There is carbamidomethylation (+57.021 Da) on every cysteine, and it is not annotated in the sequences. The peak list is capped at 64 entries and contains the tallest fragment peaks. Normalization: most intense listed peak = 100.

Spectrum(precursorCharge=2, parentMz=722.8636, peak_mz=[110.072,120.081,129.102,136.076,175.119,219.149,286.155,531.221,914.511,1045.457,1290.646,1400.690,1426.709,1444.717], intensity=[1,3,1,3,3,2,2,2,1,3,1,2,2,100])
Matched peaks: 1444.717 [p], 120.081 [imm. F], 175.119 [y1], 531.221 [b4], 219.149 [a2], 914.511 [y10]
Leading candidate: VFFDLTAGGSPVGR, carrying a sodium ion in place of a proton (+21.982 Da) at an undetermined site (confidence 40%); else other (confidence 60%)
Observed mass: 1443.713 Da

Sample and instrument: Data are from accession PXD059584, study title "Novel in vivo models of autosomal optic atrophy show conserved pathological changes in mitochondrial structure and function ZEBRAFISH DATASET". Species sampled: Danio rerio. Conditions of this sample: material: larval heads. Protease for the digest: trypsin. What were the spectra measured on? Q Exactive. These are deconvoluted peaks, so an ion of higher charge, the precursor included, can appear at its 1+ m/z.